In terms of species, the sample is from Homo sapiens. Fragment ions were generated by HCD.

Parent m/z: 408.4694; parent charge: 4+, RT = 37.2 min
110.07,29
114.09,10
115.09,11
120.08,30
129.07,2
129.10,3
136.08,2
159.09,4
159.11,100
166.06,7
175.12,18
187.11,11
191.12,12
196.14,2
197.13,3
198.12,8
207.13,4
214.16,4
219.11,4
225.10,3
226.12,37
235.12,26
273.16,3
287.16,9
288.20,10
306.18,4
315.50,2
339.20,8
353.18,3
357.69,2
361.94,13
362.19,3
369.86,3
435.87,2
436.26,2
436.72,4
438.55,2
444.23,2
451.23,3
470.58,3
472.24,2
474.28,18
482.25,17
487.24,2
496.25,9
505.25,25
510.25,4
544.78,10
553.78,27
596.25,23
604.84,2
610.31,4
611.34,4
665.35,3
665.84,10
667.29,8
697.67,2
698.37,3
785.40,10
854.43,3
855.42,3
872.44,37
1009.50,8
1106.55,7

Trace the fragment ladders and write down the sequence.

The precursor ion at m/z 408.4694 carries charge 4+, so its neutral mass is 1629.848 Da.

In the y series, reading runs from the C-terminus and begins at water plus a proton (19.018):
y1 175.12: +156.10 = R
y2 288.20: +113.08 = L/I
y3 474.28: +186.08 = W
y4 611.34: +137.06 = H
y6 785.40: +174.06 = maybe S + S
y7 872.44: +87.04 = S
y8 1009.50: +137.06 = H
y9 1106.55: +97.05 = P
Last y ion to whole peptide (MH+): 524.31 = a gap, not read here

Partial sequence: [524.31]PHS[174.06]HWLR. I and L are not distinguished.

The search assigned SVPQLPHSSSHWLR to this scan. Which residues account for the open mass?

- SVPQL: calculated 524.296, observed 524.31
- SS: calculated 174.064, observed 174.06
Calculated mass 1629.838 Da; observed 1629.848 Da.

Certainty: 0.99
Peaks accounted for: 159.11 a2 | 872.44 y7 | 226.12 int PQ | 110.07 imm(H) | 553.78 y9^2+ | 235.12 int PH | 505.25 y8^2+ | 474.28 y3 | 175.12 y1 | 482.25 y12^3+ | 361.94 y12^4+ | 187.11 b2 | 785.40 y6 | 665.84 y11-NH3^2+ | 288.20 y2 | 544.78 y9-H2O^2+ | 496.25 y8-H2O^2+ | 339.20 int PQL | 198.12 int PQ-CO | 1009.50 y8 | 1106.55 y9 | 159.09 imm(W) | 306.18 y4^2+ | 436.72 y7^2+ | 207.13 int PH-CO | 611.34 y4 | 225.10 int HS | 362.19 y12^4+ isotope | 854.43 y7-H2O | 197.13 int VP | 855.42 y7-NH3 | 665.35 y11-H2O^2+ | 436.26 int PQLP